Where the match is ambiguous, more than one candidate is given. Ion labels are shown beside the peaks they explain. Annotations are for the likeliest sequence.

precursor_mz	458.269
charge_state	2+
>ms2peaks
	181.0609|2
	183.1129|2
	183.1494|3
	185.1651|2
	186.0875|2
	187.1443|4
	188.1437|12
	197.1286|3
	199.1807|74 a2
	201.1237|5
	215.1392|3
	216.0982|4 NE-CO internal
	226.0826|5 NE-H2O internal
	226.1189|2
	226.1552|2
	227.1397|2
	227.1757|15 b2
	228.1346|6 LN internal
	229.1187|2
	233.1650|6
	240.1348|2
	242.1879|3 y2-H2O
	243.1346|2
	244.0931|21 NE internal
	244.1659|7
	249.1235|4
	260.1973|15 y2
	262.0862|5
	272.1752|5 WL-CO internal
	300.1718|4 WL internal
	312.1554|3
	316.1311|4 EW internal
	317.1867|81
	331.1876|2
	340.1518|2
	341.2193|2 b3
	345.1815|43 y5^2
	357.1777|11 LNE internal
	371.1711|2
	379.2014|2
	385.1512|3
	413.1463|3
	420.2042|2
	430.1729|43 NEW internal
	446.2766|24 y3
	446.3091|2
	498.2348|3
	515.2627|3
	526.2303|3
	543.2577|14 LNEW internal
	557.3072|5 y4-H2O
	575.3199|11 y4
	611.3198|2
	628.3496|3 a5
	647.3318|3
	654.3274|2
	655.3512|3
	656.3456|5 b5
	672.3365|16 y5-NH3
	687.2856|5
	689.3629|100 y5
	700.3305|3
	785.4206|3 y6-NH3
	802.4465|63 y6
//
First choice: LLNEWLK (0.99)
Modified residues: none
Formula: C44H70N10O11
Calculated monoisotopic mass: 914.5226 Da
Explained intensity: 72%
Bonds covered: 5 of 6
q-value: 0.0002
From protein: DNA mismatch repair protein MSH2 (MSH2, P25847)
Location: 353-359
Taxon: Saccharomyces cerevisiae
Residues the ladder does not order: L6-K7

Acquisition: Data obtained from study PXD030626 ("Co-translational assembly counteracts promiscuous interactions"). The sample was sourced from Saccharomyces cerevisiae. Digestion of the proteins employed trypsin. MS/MS acquired on Orbitrap Fusion Lumos. The software merged each recognised isotope cluster into one peak at charge 1.